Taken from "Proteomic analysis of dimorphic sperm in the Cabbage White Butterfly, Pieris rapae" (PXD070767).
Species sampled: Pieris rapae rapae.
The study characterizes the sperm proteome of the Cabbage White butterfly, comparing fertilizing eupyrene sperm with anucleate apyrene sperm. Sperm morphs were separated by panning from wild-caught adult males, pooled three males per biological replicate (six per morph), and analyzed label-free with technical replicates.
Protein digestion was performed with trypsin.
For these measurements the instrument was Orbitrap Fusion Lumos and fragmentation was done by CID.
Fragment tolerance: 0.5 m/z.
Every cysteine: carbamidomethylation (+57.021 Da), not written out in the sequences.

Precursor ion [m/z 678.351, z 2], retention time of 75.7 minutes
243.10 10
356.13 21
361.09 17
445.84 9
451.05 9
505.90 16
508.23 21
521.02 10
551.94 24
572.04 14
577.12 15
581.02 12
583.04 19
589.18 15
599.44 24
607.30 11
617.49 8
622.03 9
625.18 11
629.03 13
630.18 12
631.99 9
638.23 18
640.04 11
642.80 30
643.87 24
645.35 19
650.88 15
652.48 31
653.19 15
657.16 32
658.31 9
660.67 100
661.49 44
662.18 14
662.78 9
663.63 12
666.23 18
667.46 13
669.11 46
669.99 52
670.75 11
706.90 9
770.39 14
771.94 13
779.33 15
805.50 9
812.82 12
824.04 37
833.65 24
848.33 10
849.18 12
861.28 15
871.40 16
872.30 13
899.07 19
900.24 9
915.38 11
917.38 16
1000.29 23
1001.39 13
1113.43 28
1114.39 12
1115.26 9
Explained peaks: y3 361.09, y4 508.23, y5 607.30, y6 770.39, y7 871.40, y8 1000.29, y9 1113.43, b2 243.10, b3 356.13, b7 848.33, precursor-H2O²⁺ 669.11, y8+i 1001.39, y9+i 1114.39
First choice: NQLETYVFSVR
Estimated confidence: near certain, 99%
Modified residues: none
Chemical formula: C61H94N16O19
Calculated monoisotopic mass: 1354.6881 Da
Intensity explained: 21%
Cleavages seen: 7 of 10
Observed mass: 1354.687 Da
Order taken from the database: N1-Q2, S9-R11